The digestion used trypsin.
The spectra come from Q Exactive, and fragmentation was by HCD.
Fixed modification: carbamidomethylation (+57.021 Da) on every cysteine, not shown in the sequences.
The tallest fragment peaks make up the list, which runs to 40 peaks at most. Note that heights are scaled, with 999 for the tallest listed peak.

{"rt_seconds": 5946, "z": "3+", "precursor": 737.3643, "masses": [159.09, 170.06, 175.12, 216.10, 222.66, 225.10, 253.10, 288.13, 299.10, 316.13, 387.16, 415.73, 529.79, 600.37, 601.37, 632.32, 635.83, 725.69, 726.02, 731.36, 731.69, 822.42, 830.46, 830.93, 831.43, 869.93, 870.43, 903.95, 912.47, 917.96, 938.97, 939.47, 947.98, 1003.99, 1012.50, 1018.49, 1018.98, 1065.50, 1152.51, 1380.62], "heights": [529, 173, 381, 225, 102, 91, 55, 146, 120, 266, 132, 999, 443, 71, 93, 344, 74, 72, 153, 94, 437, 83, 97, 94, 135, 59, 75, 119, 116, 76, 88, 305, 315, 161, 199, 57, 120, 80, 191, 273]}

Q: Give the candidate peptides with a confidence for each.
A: WEAYFSRPDIDAWELRR
Conf.: firm

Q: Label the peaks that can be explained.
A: 415.73 = y6++, 159.09 = W immonium, 529.79 = y8++, 731.69 = p-NH3+++, 175.12 = y1, 632.32 = y15+++, 947.98 = y15++, 939.47 = y15-NH3++, 1380.62 = b11, 316.13 = b2, 1012.50 = y16++, 1152.51 = b9, 1003.99 = y16-NH3++, 288.13 = a2, 831.43 = y13++ M+1, 387.16 = b3, 1018.98 = b16++ M+1, 903.95 = y14-NH3++, 912.47 = y14++, 222.66 = y3++, 830.46 = y6, 731.36 = p-H2O+++, 830.93 = y13++, 938.97 = y15-H2O++, 822.42 = y13-NH3++, 635.83 = y10++, 1018.49 = b16++